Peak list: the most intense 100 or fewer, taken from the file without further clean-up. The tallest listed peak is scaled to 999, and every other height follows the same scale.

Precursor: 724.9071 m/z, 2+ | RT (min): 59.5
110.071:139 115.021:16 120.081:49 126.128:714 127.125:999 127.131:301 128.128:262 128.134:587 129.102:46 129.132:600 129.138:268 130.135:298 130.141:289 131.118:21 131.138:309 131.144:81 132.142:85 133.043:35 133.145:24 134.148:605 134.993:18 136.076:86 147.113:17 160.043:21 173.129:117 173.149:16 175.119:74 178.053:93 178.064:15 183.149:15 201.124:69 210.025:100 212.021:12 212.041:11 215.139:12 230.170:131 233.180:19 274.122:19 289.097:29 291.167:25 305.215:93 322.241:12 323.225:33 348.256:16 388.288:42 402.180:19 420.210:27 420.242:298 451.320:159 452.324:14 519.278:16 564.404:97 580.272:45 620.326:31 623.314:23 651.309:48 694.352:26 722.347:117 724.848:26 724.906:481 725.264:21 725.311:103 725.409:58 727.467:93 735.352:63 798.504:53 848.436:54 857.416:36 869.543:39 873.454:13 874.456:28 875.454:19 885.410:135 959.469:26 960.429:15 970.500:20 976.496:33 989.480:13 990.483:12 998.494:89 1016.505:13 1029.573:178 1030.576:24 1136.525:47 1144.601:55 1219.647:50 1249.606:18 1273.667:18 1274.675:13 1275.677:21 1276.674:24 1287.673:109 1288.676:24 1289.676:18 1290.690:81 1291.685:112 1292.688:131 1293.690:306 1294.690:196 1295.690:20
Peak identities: y1 (451.32), y2 (564.40), y3 (727.47), y4 (798.50), y5 (869.54), y6 (1029.57), b1 (420.24), b2 (580.27), b3 (651.31), b4 (722.35), b5 (885.41), b6 (998.49), a3 (623.31), a4 (694.35), a5 (857.42), a6 (970.50), precursor 2+ (724.91), imm. C(cam) (133.04), imm. Y (136.08), whole tag (305.22), tag reporter (126.13), tag reporter (127.13), tag reporter (127.13), tag reporter (128.13), tag reporter (128.13), tag reporter (129.13), tag reporter (129.14), tag reporter (130.14), tag reporter (130.14), tag reporter (131.14), tag reporter (131.14), tag reporter (132.14), tag reporter (133.15), tag reporter (134.15), y1 isotope (452.32), precursor 2+ isotope (725.41), y6 isotope (1030.58)
Top hit: [TMTpro]-N[Deamidated]C[Carbamidomethyl]AAYLK[TMTpro]
Chance of being right: 99%
Also possible: n/a
Modified residues: a TMTpro tag on the N-terminus, deamidation on N1, carbamidomethylation on C2 and a TMTpro tag on K7 | Theoretical neutral mass: 1447.7990 Da | Share of listed intensity explained: 72% | Cleavages seen: 6 of 6 | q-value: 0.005 | Neutral mass: 1447.800 Da | Order not fixed by the main ion series: none

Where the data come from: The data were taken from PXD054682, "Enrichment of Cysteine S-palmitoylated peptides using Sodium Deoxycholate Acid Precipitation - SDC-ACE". Species in the dataset: Acyrthosiphon pisum and Mus musculus. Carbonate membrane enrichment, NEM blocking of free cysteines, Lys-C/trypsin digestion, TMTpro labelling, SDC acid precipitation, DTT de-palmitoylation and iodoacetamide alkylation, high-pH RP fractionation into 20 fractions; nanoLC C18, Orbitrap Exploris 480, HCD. Recorded for this sample: material: tissue membrane protein fraction (pooled TMT mix of six tissues); tmt channels: kidney, heart, brain, liver, brown adipose tissue, white adipose tissue (2 replicates each), tissue mixture; extract: SDC-ACE enriched de-palmitoylated peptides; method: TMTpro labelling, high pH RP fractionation, Orbitrap Exploris 480, HCD; fraction: high pH fraction 04. The enzyme used for digestion was trypsin. For these spectra the fragmentation method was HCD.